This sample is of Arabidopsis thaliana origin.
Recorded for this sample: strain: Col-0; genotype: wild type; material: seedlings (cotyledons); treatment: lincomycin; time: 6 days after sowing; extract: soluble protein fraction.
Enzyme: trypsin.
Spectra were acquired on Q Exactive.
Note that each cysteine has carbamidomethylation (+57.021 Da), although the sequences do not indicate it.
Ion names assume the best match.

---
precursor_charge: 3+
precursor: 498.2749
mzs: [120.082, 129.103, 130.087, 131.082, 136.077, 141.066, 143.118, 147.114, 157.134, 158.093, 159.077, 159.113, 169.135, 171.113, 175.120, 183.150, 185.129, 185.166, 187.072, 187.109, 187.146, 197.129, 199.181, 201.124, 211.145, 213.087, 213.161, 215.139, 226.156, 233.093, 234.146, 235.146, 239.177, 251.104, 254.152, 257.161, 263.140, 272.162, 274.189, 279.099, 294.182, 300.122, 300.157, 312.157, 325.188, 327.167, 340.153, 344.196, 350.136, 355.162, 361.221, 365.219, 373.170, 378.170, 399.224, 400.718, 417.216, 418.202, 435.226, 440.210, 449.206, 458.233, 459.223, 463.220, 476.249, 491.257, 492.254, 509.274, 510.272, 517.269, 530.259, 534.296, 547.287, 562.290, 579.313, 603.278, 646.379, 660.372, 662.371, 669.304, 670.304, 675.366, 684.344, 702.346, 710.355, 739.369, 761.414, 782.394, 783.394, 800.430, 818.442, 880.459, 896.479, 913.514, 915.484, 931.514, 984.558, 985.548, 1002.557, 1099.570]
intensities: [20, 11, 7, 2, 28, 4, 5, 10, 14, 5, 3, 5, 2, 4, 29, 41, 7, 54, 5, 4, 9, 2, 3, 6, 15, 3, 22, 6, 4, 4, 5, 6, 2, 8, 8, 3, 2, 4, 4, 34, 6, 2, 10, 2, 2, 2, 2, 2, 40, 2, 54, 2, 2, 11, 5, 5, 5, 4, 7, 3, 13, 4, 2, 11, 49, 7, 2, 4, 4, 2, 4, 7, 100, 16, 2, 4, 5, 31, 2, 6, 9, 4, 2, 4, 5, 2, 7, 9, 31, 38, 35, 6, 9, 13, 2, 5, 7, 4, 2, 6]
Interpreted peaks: y1+ 175.120, y2+ 274.189, y3+ 361.221, y4+ 476.249, y5+ 547.287, y6+ 660.372, y7+ 761.414, y8+ 818.442, y10+ 1002.557, b2+ 213.161, b4+ 491.257, b5+ 562.290, y1-NH3+ 158.093, y2-NH3+ 257.161, y3-NH3+ 344.196, y4-NH3+ 459.223, y5-NH3+ 530.259, y8-H2O+ 800.430, y8-H2O++ 400.718, y9-H2O+ 913.514, y10-H2O+ 984.558, a2+ 185.166, a5+ 534.296, internal GT-CO 131.082, internal GT-H2O 141.066, internal IG-CO 143.118, internal AI-CO 157.134, internal GT 159.077, internal SV-CO 159.113, internal IG 171.113, internal AI 185.129, internal DA 187.072, internal SV 187.109, internal TL-CO 187.146, internal TL-H2O 197.129, internal TL 215.139, internal VY-CO 235.146, internal YD-CO 251.104, internal IGT-H2O 254.152, internal VY 263.140, internal IGT 272.162, internal YD 279.099, internal DAI 300.157, internal YDA 350.136, internal VYD 378.170, internal VYDA 449.206, internal YDAI 463.220, imm Y 136.077
Best hit: IVYDAIGTLADSVR, probability 99%
Monoisotopic mass: 1491.7933 Da | Precursor mass error: +6.4 ppm | Intensity explained: 71% | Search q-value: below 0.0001 | Observed mass: 1491.803 Da